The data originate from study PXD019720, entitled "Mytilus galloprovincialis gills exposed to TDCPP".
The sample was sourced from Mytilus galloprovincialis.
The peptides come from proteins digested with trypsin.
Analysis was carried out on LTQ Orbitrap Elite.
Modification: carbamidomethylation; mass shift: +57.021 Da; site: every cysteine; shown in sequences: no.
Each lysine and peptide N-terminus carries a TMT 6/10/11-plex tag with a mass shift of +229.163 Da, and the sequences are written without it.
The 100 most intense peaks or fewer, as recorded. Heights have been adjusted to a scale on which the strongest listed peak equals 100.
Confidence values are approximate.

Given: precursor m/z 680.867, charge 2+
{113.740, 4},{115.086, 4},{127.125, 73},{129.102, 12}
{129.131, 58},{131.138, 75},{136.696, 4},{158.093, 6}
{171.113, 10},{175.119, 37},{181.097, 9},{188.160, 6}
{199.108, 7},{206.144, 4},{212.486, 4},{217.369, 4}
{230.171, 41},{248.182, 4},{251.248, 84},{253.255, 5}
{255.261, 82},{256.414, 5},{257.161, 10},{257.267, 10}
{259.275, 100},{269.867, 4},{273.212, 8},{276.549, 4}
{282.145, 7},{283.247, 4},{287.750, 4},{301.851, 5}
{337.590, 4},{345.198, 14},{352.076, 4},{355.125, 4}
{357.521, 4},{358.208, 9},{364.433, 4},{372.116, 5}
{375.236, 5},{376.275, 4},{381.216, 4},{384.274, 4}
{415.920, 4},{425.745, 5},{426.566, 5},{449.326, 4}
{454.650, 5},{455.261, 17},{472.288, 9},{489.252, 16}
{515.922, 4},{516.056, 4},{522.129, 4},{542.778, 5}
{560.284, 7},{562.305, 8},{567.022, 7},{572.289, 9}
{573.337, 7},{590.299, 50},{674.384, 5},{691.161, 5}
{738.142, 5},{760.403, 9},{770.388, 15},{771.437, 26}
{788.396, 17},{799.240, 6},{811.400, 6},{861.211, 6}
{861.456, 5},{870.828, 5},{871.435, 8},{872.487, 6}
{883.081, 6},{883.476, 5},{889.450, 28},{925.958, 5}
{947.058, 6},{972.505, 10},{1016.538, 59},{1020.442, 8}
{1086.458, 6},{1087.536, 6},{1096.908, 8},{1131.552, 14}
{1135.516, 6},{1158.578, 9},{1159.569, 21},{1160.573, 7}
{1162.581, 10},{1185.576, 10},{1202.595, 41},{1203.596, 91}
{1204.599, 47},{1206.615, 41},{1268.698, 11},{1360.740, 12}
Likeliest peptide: DGSTPTTPTVR
Confidence: confident, 99%
Molecular formula: C54[13C]4H98N15[15N]O21 | Backbone bonds with an ion: 8 of 10 | Neutral mass: 1359.719 Da
Fragment matches:
- y1, 175.119
- y3, 375.236
- y4, 472.288
- y5, 573.337
- y6, 674.384
- y7, 771.437
- y8, 872.487
- y10, 1016.538
- b1, 345.198
- b3, 489.252
- b4, 590.299
- b6, 788.396
- b7, 889.450
- y1-17, 158.093
- y2-17, 257.161
- y3-17, 358.208
- y4-17, 455.261
- b4-18, 572.289
- b6-18, 770.388
- b7-18, 871.435
- a4, 562.305
- a6, 760.403
- a7, 861.456
- cleaved tag, 230.171
- reporter ion, 127.125
- reporter ion, 129.131
- reporter ion, 131.138